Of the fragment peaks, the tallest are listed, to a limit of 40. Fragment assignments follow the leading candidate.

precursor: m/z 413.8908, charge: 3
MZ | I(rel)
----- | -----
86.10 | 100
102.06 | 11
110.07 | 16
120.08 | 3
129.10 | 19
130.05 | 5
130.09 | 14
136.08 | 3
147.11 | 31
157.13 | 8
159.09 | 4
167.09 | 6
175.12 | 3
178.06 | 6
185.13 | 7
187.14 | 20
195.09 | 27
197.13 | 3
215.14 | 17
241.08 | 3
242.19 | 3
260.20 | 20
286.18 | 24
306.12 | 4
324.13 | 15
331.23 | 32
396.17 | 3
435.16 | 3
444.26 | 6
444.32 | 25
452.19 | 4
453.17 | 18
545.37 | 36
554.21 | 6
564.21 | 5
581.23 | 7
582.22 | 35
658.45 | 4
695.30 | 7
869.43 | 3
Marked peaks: y1 at 147.11 | y2 at 260.20 | y3 at 331.23 | y4 at 444.32 | y5 at 545.37 | y6 at 658.45 | b2 at 195.09 | b3 at 324.13 | b4 at 453.17 | b5 at 582.22 | b6 at 695.30 | y1-H2O at 129.10 | y1-NH3 at 130.09 | y2-H2O at 242.19 | b3-H2O at 306.12 | b4-H2O at 435.16 | b5-H2O at 564.21 | a2 at 167.09 | a5 at 554.21 | LA-CO internal at 157.13 | LA internal at 185.13 | IT-CO internal at 187.14 | IT-H2O internal at 197.13 | IT internal at 215.14 | TLA internal at 286.18 | immonium L/I at 86.10 | immonium E at 102.06 | immonium H at 110.07
What it could be: {"GHQ[+0.9840]EEITLALK": 0.99}
Mods: deamidation on Q3
Molecular formula: C54H90N14O19
Monoisotopic mass: 1238.6507 Da
Precursor mass error: -0.1 ppm
Explained intensity: 91%
Backbone bonds with an ion: 9 of 10
Measured neutral mass: 1238.651 Da
Order not shown by the fragments: G1-H2

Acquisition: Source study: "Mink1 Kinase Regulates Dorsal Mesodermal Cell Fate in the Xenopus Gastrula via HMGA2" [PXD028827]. The sample was prepared from Xenopus tropicalis. Sample conditions: material: whole embryo lysate, soluble fraction; genotype: mink1 crispant; treatment: Cas9 with mink1 sgRNA injection; time: stage 11.5. The measurements were made on LTQ Orbitrap Elite.